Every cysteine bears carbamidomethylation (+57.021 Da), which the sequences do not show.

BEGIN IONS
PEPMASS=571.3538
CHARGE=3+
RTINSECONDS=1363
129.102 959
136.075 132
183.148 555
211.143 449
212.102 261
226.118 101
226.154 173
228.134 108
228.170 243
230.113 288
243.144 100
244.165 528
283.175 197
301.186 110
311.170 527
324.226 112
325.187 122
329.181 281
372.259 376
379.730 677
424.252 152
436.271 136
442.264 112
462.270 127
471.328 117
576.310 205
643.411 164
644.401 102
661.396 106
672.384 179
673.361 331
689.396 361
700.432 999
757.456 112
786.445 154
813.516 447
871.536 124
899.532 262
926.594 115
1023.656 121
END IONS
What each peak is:
- y(2), 244.165
- y(3), 372.259
- y(4), 471.328
- y(6), 643.411
- y(7), 700.432
- y(8), 813.516
- y(9), 926.594
- y(10), 1023.656
- b(2), 228.134
- b(5), 576.310
- b(6), 689.396
- b(7), 786.445
- b(8), 899.532
- y(1)-H2O, 129.102
- y(2)-H2O, 226.154
- a(6), 661.396
- a(8), 871.536
- int GAT-H2O, 212.102
- int GAT, 230.113
- int IPL, 324.226
- int GATV, 329.181
- int KYGI, 462.270
- imm Y, 136.075
Peptide candidates:
1. LNKYGIPLLGATVKPK, 99%
PTMs: none | Precursor mass error: -0.0 ppm | Bond coverage: 10 of 15 | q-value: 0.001 | Species: Phaeodactylum tricornutum

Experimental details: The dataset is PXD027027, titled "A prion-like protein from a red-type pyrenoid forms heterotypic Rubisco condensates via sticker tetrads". Taxon: Phaeodactylum tricornutum CCAP 1055/1. Experimental condition: strain: CCAP 1055/1; material: cells, soluble lysate fraction; extract: anti-Rubisco co-immunoprecipitation; treatment: DSP crosslinking. Digestion of the proteins employed trypsin. Acquisition: HCD on Q Exactive.